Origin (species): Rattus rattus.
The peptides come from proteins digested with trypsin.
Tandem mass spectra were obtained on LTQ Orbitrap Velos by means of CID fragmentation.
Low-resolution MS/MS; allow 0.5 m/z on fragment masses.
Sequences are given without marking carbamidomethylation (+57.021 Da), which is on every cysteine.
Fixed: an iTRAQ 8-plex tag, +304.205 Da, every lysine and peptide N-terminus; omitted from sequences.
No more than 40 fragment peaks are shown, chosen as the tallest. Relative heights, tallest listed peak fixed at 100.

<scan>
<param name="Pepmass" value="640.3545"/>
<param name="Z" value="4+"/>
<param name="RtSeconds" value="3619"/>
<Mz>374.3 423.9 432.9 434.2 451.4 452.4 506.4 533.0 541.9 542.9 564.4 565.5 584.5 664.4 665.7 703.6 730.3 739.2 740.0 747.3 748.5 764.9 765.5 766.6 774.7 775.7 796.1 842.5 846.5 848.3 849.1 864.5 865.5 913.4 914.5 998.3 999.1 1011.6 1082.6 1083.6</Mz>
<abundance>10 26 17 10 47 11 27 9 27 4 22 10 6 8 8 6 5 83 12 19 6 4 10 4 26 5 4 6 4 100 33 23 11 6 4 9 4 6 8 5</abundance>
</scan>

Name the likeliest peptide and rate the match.
ETETVFAPVIQAGM[+15.9949]EALK [99%]

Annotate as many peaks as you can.
b5^2 at 432.9 | y1 at 451.4 | y1 isotope at 452.4 | b6^2 at 506.4 | b7^2 at 541.9 | y2 at 564.4 | y2 isotope at 565.5 | y8^2 at 584.5 | b3 at 664.4 | y11^2 at 739.2 | b4 or y12-H2O^2 at 765.5 | y12^2 at 774.7 | b12^2 at 796.1 | b5-H2O at 846.5 | y13^2 at 848.3 | b5 at 864.5 | b5 isotope at 865.5 | b16^2 at 998.3 | b6 at 1011.6 | b7 at 1082.6 | b7 isotope at 1083.6